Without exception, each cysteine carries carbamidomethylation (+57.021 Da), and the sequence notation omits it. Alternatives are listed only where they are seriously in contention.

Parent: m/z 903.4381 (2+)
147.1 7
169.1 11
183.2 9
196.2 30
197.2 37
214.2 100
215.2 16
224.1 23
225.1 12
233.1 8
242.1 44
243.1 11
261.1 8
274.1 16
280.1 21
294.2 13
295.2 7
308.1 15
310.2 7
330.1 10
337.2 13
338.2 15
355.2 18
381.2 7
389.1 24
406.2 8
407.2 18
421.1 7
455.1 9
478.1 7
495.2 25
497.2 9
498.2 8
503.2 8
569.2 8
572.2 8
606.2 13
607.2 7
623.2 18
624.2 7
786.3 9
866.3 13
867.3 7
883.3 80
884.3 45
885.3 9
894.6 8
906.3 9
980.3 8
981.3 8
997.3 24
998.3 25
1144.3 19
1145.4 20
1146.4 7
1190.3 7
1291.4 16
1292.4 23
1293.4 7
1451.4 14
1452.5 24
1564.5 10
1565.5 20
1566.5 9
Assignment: QIICFFNPYQNSFK [99%]
Mods: only the fixed ones; Bonds covered: 12 of 13; Precursor neutral mass: 1804.862 Da
Ions assigned:
- y1+, 147.1
- y2+, 294.2
- y3+, 381.2
- y4+, 495.2
- y5+, 623.2
- y6+, 786.3
- y7+, 883.3
- y8+, 997.3
- y9+, 1144.3
- y10+, 1291.4
- y11+, 1451.4
- y12+, 1564.5
- b2+, 242.1
- b3+, 355.2
- y4-NH3+, 478.1
- y5-NH3+, 606.2
- y7-NH3+, 866.3
- y8-NH3+, 980.3
- b2-H2O+, 224.1
- b3-H2O+, 337.2
- b3-NH3+, 338.2
- b4-H2O+, 497.2
- b7-NH3+, 906.3
- a2+, 214.2
- p-H2O++, 894.6
- y5+ isotope, 624.2
- y7-NH3+ isotope, 867.3
- y7+ isotope, 884.3

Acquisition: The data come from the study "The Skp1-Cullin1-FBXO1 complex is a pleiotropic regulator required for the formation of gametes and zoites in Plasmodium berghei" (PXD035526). The sample derives from Plasmodium berghei anka. Sample details: strain: ANKA; extract: anti-HA co-immunoprecipitation. Expect fragment mass errors of up to 0.5 m/z.